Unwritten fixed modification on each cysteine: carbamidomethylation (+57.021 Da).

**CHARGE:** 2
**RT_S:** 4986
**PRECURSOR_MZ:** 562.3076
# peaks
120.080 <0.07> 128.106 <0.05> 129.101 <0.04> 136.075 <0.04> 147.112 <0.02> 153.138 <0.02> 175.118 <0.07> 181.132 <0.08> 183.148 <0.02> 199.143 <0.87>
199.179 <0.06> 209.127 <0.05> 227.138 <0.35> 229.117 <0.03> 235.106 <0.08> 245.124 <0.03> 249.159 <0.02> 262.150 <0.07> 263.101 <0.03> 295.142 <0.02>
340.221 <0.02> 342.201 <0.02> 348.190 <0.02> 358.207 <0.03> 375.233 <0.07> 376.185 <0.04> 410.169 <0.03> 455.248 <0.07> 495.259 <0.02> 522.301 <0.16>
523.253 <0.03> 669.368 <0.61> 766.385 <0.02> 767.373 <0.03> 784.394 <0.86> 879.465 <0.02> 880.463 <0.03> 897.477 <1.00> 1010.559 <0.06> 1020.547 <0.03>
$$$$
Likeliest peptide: (+42.01)-ALLDFFLSR
Confidence in the match: almost certain, 99%
Chemical formula: C54H82N12O14
Error: -6.0 ppm
Bonds covered: 8 of 8
Ions assigned:
175.118: y1 +R
262.150: y2 +S
375.233: y3 +L
522.301: y4 +F
669.368: y5 +F
784.394: y6 +D
897.477: y7 +L
1010.559: y8 +L
227.138: b2 +(+42.01)-AL
340.221: b3 +L
455.248: b4 +D
245.124: y2-NH3
358.207: y3-NH3
766.385: y6-H2O
767.373: y6-NH3
879.465: y7-H2O
209.127: b2-H2O
199.143: a2
229.117: int LD
235.106: int DF-CO
263.101: int DF
295.142: int FF
342.201: int LLD
348.190: int FLS
376.185: int LDF
410.169: int DFF
495.259: int FFLS
523.253: int LDFF
120.080: immonium F

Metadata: Digestion was done with trypsin. The peptide ions were fragmented by HCD; the mass spectrometer was Orbitrap Fusion Lumos.